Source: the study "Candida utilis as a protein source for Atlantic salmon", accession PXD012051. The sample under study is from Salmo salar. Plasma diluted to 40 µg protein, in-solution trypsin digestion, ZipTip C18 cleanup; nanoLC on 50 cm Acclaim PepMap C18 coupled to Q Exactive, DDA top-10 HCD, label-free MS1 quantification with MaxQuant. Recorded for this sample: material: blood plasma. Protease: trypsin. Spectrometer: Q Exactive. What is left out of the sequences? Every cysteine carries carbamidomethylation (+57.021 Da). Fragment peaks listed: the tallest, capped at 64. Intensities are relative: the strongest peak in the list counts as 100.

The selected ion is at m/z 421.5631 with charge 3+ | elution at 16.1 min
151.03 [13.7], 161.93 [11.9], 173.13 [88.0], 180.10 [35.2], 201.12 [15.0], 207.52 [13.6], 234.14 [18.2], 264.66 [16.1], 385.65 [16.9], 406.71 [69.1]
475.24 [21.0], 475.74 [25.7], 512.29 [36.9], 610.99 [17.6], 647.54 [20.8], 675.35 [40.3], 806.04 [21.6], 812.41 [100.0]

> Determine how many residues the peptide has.
10 residues in total.

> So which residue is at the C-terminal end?
It is arginine (R).

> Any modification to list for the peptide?
None.

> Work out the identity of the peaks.
y4 = 512.29, y5 = 675.35, y6 = 812.41, y6(2+) = 406.71, y7(2+) = 475.24, b2 = 201.12, a2 = 173.13

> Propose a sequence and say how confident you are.
  TVLHHYSHLR (prob. 99%)

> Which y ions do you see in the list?
y4, y5, y6 and y7.

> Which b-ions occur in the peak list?
b2.

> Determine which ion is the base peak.
Identity of m/z 812.41: y6 - the last 6 residues (HYSHLR), charge 1+.